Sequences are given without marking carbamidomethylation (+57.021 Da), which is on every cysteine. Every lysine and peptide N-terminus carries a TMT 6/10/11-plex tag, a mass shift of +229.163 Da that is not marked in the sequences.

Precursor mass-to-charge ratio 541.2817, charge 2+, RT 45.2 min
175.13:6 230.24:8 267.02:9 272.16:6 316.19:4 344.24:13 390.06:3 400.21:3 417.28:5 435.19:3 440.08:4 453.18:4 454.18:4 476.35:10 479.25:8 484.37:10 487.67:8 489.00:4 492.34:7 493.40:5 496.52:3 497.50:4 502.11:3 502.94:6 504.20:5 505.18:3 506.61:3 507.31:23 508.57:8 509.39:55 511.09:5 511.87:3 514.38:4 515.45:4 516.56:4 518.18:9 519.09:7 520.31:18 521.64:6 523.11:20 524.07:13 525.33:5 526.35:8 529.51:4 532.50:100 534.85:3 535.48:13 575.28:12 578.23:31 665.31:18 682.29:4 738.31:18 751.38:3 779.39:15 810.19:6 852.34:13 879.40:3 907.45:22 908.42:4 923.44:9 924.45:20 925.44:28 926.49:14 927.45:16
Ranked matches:
* NYASNQR 0.99
Mods: only the fixed ones | Elemental formula: C42[13C]4H73N14[15N]O15 | Monoisotopic mass: 1080.5515 Da | Backbone bonds with an ion: 6 of 6 | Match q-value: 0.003 | Order not shown by the fragments: none
Identified fragments: 175.13 -> y_1+; 316.19 -> a_1+; 344.24 -> b_1+; 400.21 -> y_3-NH3+; 417.28 -> y_3+; 479.25 -> a_2+; 504.20 -> y_4+; 507.31 -> b_2+; 532.50 -> precursor-H2O++; 575.28 -> y_5+; 578.23 -> b_3+; 665.31 -> b_4+; 738.31 -> y_6+; 751.38 -> a_5+; 779.39 -> b_5+; 879.40 -> a_6+; 907.45 -> b_6+; 908.42 -> b_6+ isotope

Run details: Sampled organism(s): Rattus norvegicus. Conditions of this sample: strain: Han Wistar (RjHan:WI); time: 12 weeks on diet; diet: CDAA and CSAA animals mixed in one TMT plex. The proteins underwent trypsin digestion. Recorded with CID fragmentation (instrument: Orbitrap Fusion Lumos). Fragment tolerance: 0.5 m/z.